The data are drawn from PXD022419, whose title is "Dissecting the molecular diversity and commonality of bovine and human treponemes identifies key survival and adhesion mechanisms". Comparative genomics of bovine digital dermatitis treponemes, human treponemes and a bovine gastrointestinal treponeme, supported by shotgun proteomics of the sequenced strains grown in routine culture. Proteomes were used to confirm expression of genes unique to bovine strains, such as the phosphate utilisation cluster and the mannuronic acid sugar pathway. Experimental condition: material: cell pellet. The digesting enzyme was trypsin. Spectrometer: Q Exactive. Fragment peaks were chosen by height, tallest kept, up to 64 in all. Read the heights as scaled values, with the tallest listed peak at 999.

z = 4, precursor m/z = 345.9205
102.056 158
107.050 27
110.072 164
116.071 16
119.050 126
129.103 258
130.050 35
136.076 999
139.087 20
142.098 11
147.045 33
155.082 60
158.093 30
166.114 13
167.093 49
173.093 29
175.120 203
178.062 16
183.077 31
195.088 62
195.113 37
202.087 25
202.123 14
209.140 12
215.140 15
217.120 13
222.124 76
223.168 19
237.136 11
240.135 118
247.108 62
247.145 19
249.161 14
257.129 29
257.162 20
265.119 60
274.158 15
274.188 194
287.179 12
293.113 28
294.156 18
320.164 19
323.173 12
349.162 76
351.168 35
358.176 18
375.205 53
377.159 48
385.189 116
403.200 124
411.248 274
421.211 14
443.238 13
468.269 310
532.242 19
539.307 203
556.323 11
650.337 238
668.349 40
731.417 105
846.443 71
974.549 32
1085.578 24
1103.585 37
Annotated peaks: 136.08 Y immonium, 468.27 y4, 411.25 y3, 650.34 y6-H2O, 175.12 y1, 539.31 y5, 274.19 y2, 110.07 H immonium, 102.06 a1, 403.20 b3-H2O, 240.14 b2-H2O, 195.09 int(GH), 265.12 int(YE-CO), 167.09 int(GH-CO), 668.35 y6, 158.09 y1-NH3, 293.11 int(YE), 257.16 y2-NH3, 532.24 b4-H2O, 294.16 int(GHV), 421.21 b3, 209.14 int(HV-CO), 237.14 int(HV)
Sequences that fit:
* EKYEYEAGHVR - 0.99
Calculated monoisotopic mass: 1379.6470 Da
Source protein: Rhodanese domain-containing protein (HMPREF9195_00704, A0AA87TFB9)
Location: 71-81
Neutral mass: 1379.653 Da
Stretches of unproven order: E1-Y3, E4-Y5